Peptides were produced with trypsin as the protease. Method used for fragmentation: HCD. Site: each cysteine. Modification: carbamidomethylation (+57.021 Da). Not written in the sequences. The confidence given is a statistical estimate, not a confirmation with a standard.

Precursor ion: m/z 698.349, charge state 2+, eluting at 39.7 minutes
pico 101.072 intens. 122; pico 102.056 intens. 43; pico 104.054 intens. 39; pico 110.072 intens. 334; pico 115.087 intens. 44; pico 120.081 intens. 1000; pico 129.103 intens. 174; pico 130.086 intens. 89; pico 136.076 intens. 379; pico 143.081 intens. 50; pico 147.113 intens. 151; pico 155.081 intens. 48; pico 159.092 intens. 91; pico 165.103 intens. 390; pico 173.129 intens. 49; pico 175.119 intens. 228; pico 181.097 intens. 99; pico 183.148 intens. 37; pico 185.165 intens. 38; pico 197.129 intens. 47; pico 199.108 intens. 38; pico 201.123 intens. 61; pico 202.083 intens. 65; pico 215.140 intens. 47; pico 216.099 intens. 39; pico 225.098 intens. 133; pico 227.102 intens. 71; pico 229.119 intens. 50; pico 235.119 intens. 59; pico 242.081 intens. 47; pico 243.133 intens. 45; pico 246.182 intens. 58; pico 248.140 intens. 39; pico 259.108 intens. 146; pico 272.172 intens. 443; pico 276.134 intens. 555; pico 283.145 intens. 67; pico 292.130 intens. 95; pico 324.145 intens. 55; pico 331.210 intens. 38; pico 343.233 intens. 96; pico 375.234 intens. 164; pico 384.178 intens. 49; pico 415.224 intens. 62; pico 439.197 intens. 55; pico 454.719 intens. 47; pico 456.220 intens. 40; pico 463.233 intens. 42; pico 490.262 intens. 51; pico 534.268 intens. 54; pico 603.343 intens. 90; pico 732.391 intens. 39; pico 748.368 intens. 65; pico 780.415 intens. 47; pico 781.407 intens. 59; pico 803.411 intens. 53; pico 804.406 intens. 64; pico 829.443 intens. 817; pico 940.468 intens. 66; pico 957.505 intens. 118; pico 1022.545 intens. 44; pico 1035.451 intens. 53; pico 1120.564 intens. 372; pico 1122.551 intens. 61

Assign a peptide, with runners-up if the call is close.
FQYQPEIDTVR
Confidence: near certain, 99%

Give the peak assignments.
y1 175.119; y3 375.234; y4 490.262; y5 603.343; y6 732.391; y7 829.443; y7^2 415.224; y8 957.505; y9 1120.564; b2 276.134; b3 439.197; y8-NH3 940.468; b2-NH3 259.108; a2 248.140; int TV-CO 173.129; int PE-CO 199.108; int TV 201.123; int EI-CO 215.140; int PE 227.102; int ID 229.119; int EI 243.133; int QY 292.130; imm Q 101.072; imm E 102.056; imm F 120.081; imm Y 136.076

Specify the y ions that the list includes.
y1, y3, y4, y5, y6, y7, y8 and y9.

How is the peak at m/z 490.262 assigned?
m/z 490.262 = y4; the last 4 residues (DTVR), charge 1+.